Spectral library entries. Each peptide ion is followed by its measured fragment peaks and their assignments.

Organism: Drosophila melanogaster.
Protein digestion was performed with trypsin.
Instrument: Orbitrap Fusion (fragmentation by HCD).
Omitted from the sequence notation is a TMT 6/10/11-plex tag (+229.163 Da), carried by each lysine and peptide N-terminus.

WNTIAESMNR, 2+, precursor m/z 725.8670
158.092 7 y1-NH3
175.119 31 y1
176.159 7
186.152 5
188.159 8
230.170 100 cleaved tag
248.180 10
255.108 6
272.134 14 y2-NH3
273.212 5
304.193 7
343.253 6
376.274 10
388.253 14 a1
416.248 16 b1
430.239 20
507.233 28 y4
530.291 16 b2
603.344 7 a3
631.338 32 b3
642.319 18
707.312 13 y6
716.427 6 a4
717.356 10 prec-NH3^2
735.870 7
744.422 23 b4
815.459 21 b5
820.396 9 y7
921.444 11 y8
944.502 21 b6
1013.524 6 b7-H2O
1018.460 6 y9-NH3
1031.533 11 b7
1035.486 27 y9
1221.564 15
1276.583 6
1278.586 6
1292.602 21
1293.601 40
1295.609 38
Confidence: near certain

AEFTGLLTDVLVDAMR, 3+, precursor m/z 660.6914
120.081 17 imm F
133.085 5
175.118 16 y1
185.164 3
187.107 5 internal-DV-CO
215.102 5 internal-DV
217.081 8 internal-TD
230.169 13 cleaved tag
289.132 6 y2-NH3
306.158 5 y2
312.154 3
316.149 5 internal-TDV
328.186 5 internal-DVL
330.680 7
359.692 3
376.273 4
377.195 36 y3
400.274 5
429.232 5 internal-LTDV
430.248 15 b2
474.247 3
492.221 19 y4
500.258 3
531.314 6
564.791 4
577.317 10 b3
580.813 3
591.290 24 y5
678.364 14 b4
704.374 38 y6
717.373 6 b5-H2O
735.385 100 b5
774.400 9
803.441 18 y7
820.473 21 a6
848.469 65 b6
918.468 14 y8
961.551 10 b7
1019.514 19 y9
1177.628 11 b9
Confidence: near certain

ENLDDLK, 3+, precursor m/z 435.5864
183.113 2
185.056 3
188.160 1
201.123 9 internal-LD-CO
203.066 1 internal-DD-CO
229.118 2 internal-LD
230.170 26 cleaved tag
231.061 2 internal-DD
248.181 2
262.157 5
271.163 4
331.218 8 a1
331.254 3
358.229 1
359.212 29 b1
359.248 3 y1-NH3
375.272 2
376.241 2
376.275 100 y1
402.255 1
428.234 2
445.261 17 a2
455.245 5 b2-H2O
456.229 3 b2-NH3
472.253 2
473.255 91 b2
474.240 3
489.359 27 y2
558.345 15 a3
586.340 16 b3
586.375 3 y3-H2O
604.387 19 y3
684.340 3 b4-NH3
701.368 14 b4
701.403 2 y4-H2O
719.414 5 y4
744.409 3
798.384 3 b5-H2O
799.369 2 b5-NH3
816.394 24 b5
Confidence: near certain

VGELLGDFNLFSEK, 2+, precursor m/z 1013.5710
120.081 6 imm F
175.118 7
176.159 6
188.159 7
217.133 3
230.169 100 cleaved tag
245.128 4
301.243 20 a1
329.238 23 b1
345.223 7
358.227 7
376.274 42 y1
386.259 10 b2
487.306 10 a3
505.317 15 y2
515.301 46 b3
592.349 22 y3
600.391 10 a4
628.384 37 b4
713.474 8 a5
739.417 16 y4
741.468 14 b5
798.490 6 b6
852.501 13 y5
913.517 29 b7
966.544 8 y6
985.506 7
986.005 12
997.540 4
1029.530 11
1060.586 3 b8
1113.611 16 y7
1174.625 17 b9
1285.654 13 y9
1287.711 9 b10
1399.747 7
1697.886 4 y13
1698.895 9
1868.998 7
1870.939 3
Confidence: very likely

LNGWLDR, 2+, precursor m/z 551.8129
158.092 13 y1-NH3
159.091 18 imm W
175.119 100 y1
230.170 93 cleaved tag
232.128 9
273.119 14 y2-NH3
315.258 14 a1
329.237 13
336.704 9
343.253 19 b1
376.274 40
381.150 9
457.296 16 b2
473.291 11
490.317 76
513.358 13
514.317 35 b3
560.284 10
603.401 13
624.313 10
661.406 9
669.339 36
672.401 32 a4
681.826 42
700.396 44 b4
732.350 10
746.347 16
760.372 23 y6
774.490 14
798.381 51
813.480 14 b5
873.456 12
911.465 32
928.509 35 b6
944.493 28
945.492 63
945.593 14
947.499 47
947.602 12
982.502 50
Confidence: near certain